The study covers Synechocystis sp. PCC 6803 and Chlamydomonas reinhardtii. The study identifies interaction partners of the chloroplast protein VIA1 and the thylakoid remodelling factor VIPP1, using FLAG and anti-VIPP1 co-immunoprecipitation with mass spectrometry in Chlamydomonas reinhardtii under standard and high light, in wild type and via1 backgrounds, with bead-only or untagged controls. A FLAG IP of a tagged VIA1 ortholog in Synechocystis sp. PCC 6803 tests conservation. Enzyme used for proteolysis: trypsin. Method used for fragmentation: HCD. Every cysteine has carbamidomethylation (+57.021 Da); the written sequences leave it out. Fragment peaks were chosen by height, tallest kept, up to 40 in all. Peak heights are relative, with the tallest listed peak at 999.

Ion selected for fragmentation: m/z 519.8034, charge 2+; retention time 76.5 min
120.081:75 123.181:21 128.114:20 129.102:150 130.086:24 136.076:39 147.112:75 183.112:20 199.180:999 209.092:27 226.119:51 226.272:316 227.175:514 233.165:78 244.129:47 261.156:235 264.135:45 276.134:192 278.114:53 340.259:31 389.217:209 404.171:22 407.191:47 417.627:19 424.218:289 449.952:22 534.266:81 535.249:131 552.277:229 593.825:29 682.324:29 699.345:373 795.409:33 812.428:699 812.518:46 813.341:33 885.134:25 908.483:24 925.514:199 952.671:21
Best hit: ILLFQYNK (prob. 0.99)
Calculated monoisotopic mass: 1037.5910 Da; Error: +1.2 ppm; Bonds covered: 7 of 7; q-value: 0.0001; Source protein: DNA-directed RNA polymerase subunit (rpoC1, A0A218N8D6); Location: 1309-1316; Taxon: Chlamydomonas reinhardtii; Residues whose order the peaks leave open: none
Fragment matches:
120.081 75 imm. F
123.181 21 ?
128.114 20 ?
129.102 150 y1-H2O+
130.086 24 y1-NH3+
136.076 39 imm. Y
147.112 75 y1+
183.112 20 ?
199.180 999 a2+
209.092 27 ?
226.119 51 ?
226.272 316 ?
227.175 514 b2+
233.165 78 ?
244.129 47 y2-NH3+
261.156 235 y2+
264.135 45 ?
276.134 192 internal FQ
278.114 53 internal YN
340.259 31 b3+
389.217 209 internal LFQ
404.171 22 ?
407.191 47 y3-NH3+
417.627 19 ?
424.218 289 y3+
449.952 22 ?
534.266 81 y4-H2O+
535.249 131 y4-NH3+
552.277 229 y4+
593.825 29 ?
682.324 29 y5-NH3+
699.345 373 y5+
795.409 33 y6-NH3+
812.428 699 y6+
812.518 46 ?
813.341 33 ?
885.134 25 ?
908.483 24 y7-NH3+
925.514 199 y7+
952.671 21 ?